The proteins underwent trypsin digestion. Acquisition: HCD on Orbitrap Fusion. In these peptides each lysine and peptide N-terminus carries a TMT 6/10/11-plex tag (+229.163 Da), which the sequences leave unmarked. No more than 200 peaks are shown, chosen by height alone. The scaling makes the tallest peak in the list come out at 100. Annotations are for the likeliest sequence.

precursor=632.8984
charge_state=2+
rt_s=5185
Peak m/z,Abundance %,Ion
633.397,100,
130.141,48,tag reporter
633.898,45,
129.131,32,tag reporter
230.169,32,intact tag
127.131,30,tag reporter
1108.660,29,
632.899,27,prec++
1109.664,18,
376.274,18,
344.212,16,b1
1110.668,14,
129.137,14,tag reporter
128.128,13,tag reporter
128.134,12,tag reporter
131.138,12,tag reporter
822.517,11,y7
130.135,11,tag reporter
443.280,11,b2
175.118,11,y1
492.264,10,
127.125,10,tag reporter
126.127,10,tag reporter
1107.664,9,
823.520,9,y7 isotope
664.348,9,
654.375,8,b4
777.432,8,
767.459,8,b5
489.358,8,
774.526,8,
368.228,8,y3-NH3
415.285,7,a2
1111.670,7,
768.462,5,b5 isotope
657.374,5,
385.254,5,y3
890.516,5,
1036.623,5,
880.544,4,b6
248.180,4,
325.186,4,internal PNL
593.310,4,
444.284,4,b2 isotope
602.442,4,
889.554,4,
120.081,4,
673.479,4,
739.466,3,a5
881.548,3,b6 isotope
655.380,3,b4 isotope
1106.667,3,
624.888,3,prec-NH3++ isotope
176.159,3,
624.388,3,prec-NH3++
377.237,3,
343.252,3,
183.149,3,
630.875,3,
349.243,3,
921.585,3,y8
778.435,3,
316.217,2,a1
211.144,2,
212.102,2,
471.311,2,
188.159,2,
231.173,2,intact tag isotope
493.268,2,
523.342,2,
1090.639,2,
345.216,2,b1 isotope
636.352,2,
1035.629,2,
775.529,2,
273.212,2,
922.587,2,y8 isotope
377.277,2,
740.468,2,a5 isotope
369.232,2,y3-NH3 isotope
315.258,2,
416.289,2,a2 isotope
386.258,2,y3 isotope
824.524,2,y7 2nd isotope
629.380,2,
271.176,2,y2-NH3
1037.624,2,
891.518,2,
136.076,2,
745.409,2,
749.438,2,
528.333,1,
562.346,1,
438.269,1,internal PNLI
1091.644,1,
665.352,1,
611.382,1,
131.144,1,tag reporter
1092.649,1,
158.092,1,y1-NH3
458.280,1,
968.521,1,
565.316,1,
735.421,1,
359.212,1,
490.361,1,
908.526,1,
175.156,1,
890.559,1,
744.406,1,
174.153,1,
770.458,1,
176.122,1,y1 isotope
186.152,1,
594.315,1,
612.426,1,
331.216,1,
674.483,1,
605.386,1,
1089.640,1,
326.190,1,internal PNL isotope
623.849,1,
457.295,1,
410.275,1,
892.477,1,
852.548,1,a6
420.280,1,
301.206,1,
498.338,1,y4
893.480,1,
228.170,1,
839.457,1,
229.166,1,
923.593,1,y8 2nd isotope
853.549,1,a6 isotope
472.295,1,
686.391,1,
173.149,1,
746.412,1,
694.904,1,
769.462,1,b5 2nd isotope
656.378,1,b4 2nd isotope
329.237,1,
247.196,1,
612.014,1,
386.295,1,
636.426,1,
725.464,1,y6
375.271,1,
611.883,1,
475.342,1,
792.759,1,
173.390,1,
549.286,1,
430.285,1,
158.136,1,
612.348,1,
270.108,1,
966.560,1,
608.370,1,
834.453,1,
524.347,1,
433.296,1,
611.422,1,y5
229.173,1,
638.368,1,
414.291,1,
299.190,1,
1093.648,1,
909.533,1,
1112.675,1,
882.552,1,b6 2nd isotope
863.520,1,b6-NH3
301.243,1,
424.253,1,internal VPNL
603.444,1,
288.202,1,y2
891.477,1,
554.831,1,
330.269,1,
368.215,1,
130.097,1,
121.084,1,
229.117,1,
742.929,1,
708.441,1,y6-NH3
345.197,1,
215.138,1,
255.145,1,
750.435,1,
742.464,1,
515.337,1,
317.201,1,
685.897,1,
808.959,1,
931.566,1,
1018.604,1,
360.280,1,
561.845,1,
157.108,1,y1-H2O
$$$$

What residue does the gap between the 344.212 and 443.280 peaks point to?
The distance between the peaks is 99.068, which fits the residue mass of valine (V), 99.068.

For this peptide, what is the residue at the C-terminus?
The residue is arginine (R).

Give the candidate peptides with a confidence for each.
NVPNLIPLR, 99%

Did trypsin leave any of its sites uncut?
Count: 0.

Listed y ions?
y1, y2, y3, y4, y5, y6, y7 and y8.